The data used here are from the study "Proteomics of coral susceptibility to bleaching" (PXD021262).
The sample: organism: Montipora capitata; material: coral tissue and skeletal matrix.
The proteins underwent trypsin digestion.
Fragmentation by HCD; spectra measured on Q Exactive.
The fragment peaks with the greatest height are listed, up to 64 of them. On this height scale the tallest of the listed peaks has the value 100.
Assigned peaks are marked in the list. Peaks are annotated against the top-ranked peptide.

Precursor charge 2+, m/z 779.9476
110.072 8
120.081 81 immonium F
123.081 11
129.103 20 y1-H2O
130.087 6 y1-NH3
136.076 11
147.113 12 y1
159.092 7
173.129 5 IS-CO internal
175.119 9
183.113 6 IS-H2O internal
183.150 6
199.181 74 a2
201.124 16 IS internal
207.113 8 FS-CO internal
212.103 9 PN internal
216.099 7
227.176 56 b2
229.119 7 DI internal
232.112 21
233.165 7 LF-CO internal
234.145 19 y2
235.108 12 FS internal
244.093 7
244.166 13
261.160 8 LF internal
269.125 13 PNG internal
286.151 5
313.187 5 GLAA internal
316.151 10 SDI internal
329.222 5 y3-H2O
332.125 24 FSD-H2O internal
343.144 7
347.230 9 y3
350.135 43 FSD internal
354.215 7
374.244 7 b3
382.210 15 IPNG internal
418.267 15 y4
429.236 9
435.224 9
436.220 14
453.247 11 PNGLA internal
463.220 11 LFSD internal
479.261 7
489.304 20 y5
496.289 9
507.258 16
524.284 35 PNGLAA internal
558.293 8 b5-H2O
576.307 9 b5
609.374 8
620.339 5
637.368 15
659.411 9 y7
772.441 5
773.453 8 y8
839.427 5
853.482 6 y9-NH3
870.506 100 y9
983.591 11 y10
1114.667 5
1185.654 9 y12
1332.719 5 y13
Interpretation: LLFSDIPNGLAAISK
Confidence: 0.99
Other contenders: none in contention
Modified residues: none | Molecular formula: C72H119N17O21 | Theoretical neutral mass: 1557.8766 Da | Error: +2.6 ppm | Intensity explained: 77% | Bonds covered: 11 of 14 | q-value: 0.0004